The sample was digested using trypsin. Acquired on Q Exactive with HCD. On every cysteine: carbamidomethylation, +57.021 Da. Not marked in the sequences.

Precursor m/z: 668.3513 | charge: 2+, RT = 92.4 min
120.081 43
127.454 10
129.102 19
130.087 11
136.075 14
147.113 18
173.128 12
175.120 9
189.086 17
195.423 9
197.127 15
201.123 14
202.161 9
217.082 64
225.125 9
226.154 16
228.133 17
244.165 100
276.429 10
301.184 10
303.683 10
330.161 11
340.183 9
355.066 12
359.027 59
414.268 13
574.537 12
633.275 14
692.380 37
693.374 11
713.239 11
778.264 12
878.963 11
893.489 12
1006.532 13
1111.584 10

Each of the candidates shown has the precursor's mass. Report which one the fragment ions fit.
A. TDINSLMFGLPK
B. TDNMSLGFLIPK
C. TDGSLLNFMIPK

The answer is A, TDINSLMFGLPK. Matched ions (b and y): 7 for A, 3 for B and 3 for C.

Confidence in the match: 99%
Assignments: F immonium 120.081 | y1-H2O 129.102 | y1-NH3 130.087 | y1 147.113 | internal SL-CO 173.128 | a2 189.086 | internal SL 201.123 | b2 217.082 | y2-H2O 226.154 | internal IN 228.133 | y2 244.165 | b3 330.161 | y4 414.268 | y6 692.380 | y9 1006.532